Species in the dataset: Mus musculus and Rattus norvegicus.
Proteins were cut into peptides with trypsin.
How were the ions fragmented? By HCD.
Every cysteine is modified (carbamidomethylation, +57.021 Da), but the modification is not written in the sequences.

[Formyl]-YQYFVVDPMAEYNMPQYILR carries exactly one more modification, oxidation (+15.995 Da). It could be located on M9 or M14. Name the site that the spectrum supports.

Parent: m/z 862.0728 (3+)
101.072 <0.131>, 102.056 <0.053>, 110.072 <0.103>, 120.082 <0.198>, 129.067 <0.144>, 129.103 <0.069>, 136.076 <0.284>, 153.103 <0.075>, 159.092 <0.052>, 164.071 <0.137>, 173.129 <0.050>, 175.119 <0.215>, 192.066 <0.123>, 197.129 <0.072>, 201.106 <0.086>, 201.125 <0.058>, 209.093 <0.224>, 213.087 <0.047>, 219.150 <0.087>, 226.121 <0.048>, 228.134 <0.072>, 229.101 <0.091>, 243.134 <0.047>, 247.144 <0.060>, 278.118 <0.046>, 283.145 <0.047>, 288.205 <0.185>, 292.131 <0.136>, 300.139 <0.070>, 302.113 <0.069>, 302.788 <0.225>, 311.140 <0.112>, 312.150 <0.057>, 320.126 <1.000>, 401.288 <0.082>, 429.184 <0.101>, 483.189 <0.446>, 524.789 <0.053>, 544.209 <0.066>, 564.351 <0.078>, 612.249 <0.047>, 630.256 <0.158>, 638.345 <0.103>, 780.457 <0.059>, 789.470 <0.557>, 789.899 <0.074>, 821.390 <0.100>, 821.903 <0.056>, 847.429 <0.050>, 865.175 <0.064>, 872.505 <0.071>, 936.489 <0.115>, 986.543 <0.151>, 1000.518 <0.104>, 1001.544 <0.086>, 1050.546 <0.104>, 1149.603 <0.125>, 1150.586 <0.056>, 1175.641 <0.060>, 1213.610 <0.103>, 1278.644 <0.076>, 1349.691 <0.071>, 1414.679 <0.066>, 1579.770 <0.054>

The modification lies on M14, hence [Formyl]-YQYFVVDPMAEYNM[Oxidation]PQYILR. When tested against y7 at 936.489, y8 at 1050.546 and y9 at 1213.610, the placement at M14 holds and the placement at M9 does not.

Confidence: 0.90
Peak annotations: 320.126 -> b2 | 789.470 -> y6 | 483.189 -> b3 | 136.076 -> imm(Y) | 175.119 -> y1 | 120.082 -> imm(F) | 288.205 -> y2 | 630.256 -> b4 | 986.543 -> y8-CH4SO | 164.071 -> a1 | 292.131 -> a2 | 101.072 -> imm(Q) | 1149.603 -> y9-CH4SO | 192.066 -> b1 | 936.489 -> y7 | 311.140 -> internal YF | 1050.546 -> y8 | 1213.610 -> y9 | 429.184 -> internal PMAE | 821.390 -> y13 2+ | 229.101 -> internal PM | 219.150 -> internal FV-CO | 201.106 -> internal PM-CO | 401.288 -> y3 | 564.351 -> y4 | 1278.644 -> y10-CH4SO | 1349.691 -> y11-CH4SO | 872.505 -> y7-CH4SO | 300.139 -> internal PMA | 302.113 -> b2-H2O | 247.144 -> internal FV | 102.056 -> imm(E) | 226.121 -> internal PQ | 283.145 -> internal YF-CO | 612.249 -> b4-H2O | 213.087 -> internal DP